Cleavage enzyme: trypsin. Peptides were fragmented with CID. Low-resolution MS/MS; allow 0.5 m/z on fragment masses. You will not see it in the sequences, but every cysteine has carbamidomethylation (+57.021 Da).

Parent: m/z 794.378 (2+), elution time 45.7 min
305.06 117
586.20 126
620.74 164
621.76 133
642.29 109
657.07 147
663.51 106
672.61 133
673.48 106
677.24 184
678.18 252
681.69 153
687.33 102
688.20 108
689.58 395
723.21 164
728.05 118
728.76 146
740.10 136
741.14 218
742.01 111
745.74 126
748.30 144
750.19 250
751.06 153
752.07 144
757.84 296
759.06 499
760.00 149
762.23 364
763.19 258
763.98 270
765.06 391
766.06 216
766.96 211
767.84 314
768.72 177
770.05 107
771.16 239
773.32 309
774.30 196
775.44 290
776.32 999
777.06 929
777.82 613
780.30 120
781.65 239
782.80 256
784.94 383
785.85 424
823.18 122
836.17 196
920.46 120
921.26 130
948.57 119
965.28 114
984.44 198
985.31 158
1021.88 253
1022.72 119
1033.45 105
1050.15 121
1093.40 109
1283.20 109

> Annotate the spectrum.
parent-18^2+: 785.85
y8: 765.06
y8 M+1: 766.06
y12^2+: 620.74
b7: 823.18
b9-17: 920.46
y3: 305.06
y11: 1093.40

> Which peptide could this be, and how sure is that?
- SFLM(ox)EQAGGQAFTGK [99%]

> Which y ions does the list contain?
y3, y8, y11 and y12.

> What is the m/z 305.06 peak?
At m/z 305.06: y3, corresponding to the last 3 residues (TGK), charge 1+.

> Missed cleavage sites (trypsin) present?
No site was missed.